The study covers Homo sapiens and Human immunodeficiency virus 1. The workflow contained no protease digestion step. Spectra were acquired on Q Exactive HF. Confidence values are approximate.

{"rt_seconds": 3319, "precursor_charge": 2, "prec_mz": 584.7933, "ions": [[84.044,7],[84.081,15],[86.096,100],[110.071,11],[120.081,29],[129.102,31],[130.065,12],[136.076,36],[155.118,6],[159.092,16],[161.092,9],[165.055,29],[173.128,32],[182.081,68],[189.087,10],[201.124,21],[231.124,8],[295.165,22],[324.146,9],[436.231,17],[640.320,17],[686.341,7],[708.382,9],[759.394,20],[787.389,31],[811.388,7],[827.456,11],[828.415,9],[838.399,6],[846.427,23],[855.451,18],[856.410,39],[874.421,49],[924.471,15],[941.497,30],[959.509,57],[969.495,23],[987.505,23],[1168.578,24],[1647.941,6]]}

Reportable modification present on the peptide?
No, there is none to report.

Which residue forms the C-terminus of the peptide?
Y, that is, tyrosine.

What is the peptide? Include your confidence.
#1 STKHWFSIY, 0.99

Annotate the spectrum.
ion	m/z
immonium K-NH3	84.081
immonium L/I	86.096
immonium H	110.071
immonium F	120.081
immonium Y	136.076
immonium W	159.092
a2	161.092
internal SI-CO	173.128
y1	182.081
b2	189.087
internal SI	201.124
y2	295.165
internal HW	324.146
b4-H2O	436.231
b5	640.320
a6	759.394
b6	787.389
a7	846.427
b7-H2O	856.410
b7	874.421
a8	959.509
b8-H2O	969.495
b8	987.505
precursor	1168.578